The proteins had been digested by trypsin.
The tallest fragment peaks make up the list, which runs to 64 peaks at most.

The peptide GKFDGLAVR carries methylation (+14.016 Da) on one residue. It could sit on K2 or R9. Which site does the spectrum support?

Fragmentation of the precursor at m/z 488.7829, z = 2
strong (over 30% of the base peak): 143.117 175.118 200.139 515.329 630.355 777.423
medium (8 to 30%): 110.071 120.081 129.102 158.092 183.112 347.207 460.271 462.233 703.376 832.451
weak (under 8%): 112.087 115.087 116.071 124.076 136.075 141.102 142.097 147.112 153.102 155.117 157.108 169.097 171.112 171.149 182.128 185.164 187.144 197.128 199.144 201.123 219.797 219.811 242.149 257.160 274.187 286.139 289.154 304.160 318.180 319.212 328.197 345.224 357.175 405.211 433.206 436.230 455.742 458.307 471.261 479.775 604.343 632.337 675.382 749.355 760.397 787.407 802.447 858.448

site: K2 | peptide: GK[+14.0157]FDGLAVR. What is seen for y5+ at 515.329, y6+ at 630.355 and y7+ at 777.423 fits K2 and does not fit R9.

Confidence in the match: fairly confident
Peak labels:
112.087: R-NH3 immonium
120.081: F immonium
143.117: int GL-CO
157.108: y1-H2O+
158.092: y1-NH3+
171.112: int GL
175.118: y1+
182.128: b2-H2O+
183.112: b2-NH3+
200.139: b2+
242.149: int GLA
257.160: y2-NH3+
274.187: y2+
286.139: int DGL
319.212: a3+
328.197: y3-NH3+
345.224: y3+
347.207: b3+
357.175: int DGLA
405.211: int K[+14.0157]FD
433.206: int FDGL
458.307: y4+
460.271: y8++
462.233: b4+
479.775: precursor-H2O++
515.329: y5+
604.343: a6+
630.355: y6+
632.337: b6+
675.382: a7+
703.376: b7+
760.397: y7-NH3+
777.423: y7+
802.447: b8+